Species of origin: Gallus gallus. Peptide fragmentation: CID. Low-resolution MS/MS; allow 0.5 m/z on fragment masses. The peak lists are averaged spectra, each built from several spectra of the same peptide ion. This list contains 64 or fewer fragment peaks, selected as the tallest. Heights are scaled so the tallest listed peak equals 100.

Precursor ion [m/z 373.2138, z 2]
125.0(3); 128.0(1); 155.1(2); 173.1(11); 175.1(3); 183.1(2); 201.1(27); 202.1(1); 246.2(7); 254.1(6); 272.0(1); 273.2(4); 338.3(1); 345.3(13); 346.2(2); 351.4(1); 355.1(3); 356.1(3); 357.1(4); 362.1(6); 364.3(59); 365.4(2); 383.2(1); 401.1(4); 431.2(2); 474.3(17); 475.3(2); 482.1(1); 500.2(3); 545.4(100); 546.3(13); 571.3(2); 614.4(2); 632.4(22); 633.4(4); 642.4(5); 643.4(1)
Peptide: LSAEVAR - 0.99
Chemical formula: C31H56N10O11 | Calculated mass: 744.4130 Da | Bond coverage: 6 of 6 | Protein match: Ovostatin (P20740)
Identified fragments:
* 173.1 = a2
* 175.1 = y1
* 201.1 = b2
* 246.2 = y2
* 254.1 = b3-H2O
* 273.2 = y5 2+
* 345.3 = y3
* 364.3 = parent-H2O 2+
* 401.1 = b4
* 474.3 = y4
* 475.3 = y4 13C
* 500.2 = b5
* 545.4 = y5
* 546.3 = y5 13C
* 571.3 = b6
* 614.4 = y6-H2O
* 632.4 = y6
* 633.4 = y6 13C